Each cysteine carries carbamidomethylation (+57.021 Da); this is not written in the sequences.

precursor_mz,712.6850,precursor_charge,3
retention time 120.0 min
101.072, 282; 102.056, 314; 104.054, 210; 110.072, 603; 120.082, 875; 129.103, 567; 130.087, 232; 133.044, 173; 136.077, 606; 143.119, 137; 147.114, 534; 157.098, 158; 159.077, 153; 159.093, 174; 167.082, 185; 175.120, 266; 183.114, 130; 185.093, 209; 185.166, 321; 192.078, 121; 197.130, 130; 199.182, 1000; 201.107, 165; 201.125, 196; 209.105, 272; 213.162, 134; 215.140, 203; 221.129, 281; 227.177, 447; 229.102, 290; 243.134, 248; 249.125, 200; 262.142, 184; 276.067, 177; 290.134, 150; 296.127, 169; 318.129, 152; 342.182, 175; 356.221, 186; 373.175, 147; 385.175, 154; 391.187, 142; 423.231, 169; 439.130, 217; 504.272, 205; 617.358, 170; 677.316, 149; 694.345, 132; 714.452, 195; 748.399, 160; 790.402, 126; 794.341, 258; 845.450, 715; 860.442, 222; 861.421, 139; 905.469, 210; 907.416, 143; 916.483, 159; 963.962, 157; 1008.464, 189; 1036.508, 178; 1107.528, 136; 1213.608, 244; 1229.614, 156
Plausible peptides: {"IIEYCDLPSEAPMIIEDK": "99%"}
Mods: only the fixed ones
Elemental formula: C94H150N20O32S2
Calculated mass: 2135.0166 Da
Precursor error: +7.7 ppm
Bond coverage: 12 of 17
Protein match: Multiple drug resistance-associated protein-like transporter 1 (MLT1, Q5A762)
Protein positions: 1316-1333
Neutral mass: 2135.033 Da
Order not fixed by the main ion series: Y4-D6, P8-E10
Assignments:
101.072, 282 (n/a); 102.056, 314 (immonium E); 104.054, 210 (immonium M); 110.072, 603 (n/a); 120.082, 875 (n/a); 129.103, 567 (y1-H2O); 130.087, 232 (y1-NH3); 133.044, 173 (immonium C(cam)); 136.077, 606 (immonium Y); 143.119, 137 (n/a); 147.114, 534 (y1); 157.098, 158 (n/a); 159.077, 153 (n/a); 159.093, 174 (n/a); 167.082, 185 (n/a); 175.120, 266 (n/a); 183.114, 130 (n/a); 185.093, 209 (n/a); 185.166, 321 (n/a); 192.078, 121 (n/a); 197.130, 130 (n/a); 199.182, 1000 (a2); 201.107, 165 (n/a); 201.125, 196 (n/a); 209.105, 272 (n/a); 213.162, 134 (n/a); 215.140, 203 (n/a); 221.129, 281 (n/a); 227.177, 447 (b2); 229.102, 290 (n/a); 243.134, 248 (n/a); 249.125, 200 (n/a); 262.142, 184 (y2); 276.067, 177 (n/a); 290.134, 150 (n/a); 296.127, 169 (n/a); 318.129, 152 (n/a); 342.182, 175 (n/a); 356.221, 186 (b3); 373.175, 147 (y3-H2O); 385.175, 154 (int. PSEA); 391.187, 142 (y3); 423.231, 169 (y7++); 439.130, 217 (int. YCD); 504.272, 205 (y4); 617.358, 170 (y5); 677.316, 149 (n/a); 694.345, 132 (n/a); 714.452, 195 (n/a); 748.399, 160 (y6); 790.402, 126 (n/a); 794.341, 258 (b6); 845.450, 715 (y7); 860.442, 222 (n/a); 861.421, 139 (n/a); 905.469, 210 (n/a); 907.416, 143 (b7); 916.483, 159 (y8); 963.962, 157 (n/a); 1008.464, 189 (n/a); 1036.508, 178 (n/a); 1107.528, 136 (n/a); 1213.608, 244 (n/a); 1229.614, 156 (y11)

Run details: organism=Candida albicans. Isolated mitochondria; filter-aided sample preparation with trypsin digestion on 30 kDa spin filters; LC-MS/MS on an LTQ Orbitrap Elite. Recorded for this sample: material: isolated mitochondria; extract: FASP trypsin digest. Protein cleavage by trypsin. Instrument = LTQ Orbitrap Elite; fragmentation = HCD.